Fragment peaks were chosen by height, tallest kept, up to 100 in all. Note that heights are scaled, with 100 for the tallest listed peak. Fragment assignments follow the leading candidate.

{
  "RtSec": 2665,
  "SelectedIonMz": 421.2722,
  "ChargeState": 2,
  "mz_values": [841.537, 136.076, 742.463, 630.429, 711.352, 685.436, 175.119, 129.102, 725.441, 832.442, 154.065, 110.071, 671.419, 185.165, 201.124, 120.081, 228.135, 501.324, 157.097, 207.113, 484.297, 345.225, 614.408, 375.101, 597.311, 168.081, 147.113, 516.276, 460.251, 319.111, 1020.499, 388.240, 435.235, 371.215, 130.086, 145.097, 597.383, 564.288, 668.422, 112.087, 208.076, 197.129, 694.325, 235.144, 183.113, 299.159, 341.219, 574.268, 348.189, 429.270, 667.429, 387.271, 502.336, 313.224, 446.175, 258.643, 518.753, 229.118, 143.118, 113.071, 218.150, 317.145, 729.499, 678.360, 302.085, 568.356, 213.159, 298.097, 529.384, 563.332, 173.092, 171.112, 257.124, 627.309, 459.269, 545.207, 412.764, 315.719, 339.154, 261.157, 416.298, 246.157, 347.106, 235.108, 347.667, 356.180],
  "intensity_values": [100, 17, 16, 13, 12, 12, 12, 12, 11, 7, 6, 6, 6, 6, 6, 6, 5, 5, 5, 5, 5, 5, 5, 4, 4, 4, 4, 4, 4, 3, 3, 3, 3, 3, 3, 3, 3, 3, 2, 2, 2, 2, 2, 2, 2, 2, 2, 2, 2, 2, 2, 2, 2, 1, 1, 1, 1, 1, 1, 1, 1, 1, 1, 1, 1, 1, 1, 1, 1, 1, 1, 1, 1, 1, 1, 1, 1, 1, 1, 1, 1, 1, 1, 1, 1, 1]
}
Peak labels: 175.12 = y1 +R | 388.24 = y3 +GR | 501.32 = y4 +I | 614.41 = y5 +L | 685.44 = y6 +A | 742.46 = y7 +G | 157.10 = b2 +VG | 228.14 = b3 +A | 341.22 = b4 +L | 667.43 = b7 +IGR | 371.22 = y3-17 | 484.30 = y4-17 | 597.38 = y5-17 | 668.42 = y6-17 | 725.44 = y7-17 | 129.10 = a2 | 313.22 = a4 | 412.76 = prec-17^2 | 841.54 = prec | 112.09 = immonium R-17
Suggested sequence: VGALIGRR (confidence 99%)
Chemical formula: C36H68N14O9
Calculated mass: 840.5294 Da
Mass error: +0.6 ppm
Share of listed intensity explained: 51%
Backbone bonds with an ion: 6 of 7
Specificity: one end was not made by the enzyme

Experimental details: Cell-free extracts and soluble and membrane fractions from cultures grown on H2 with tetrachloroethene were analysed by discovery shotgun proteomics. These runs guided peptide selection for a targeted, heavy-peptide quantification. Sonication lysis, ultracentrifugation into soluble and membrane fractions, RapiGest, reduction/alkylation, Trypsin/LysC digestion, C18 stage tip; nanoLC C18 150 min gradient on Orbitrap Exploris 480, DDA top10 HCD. Protein digestion was performed with trypsin. Spectra from Orbitrap Exploris 480.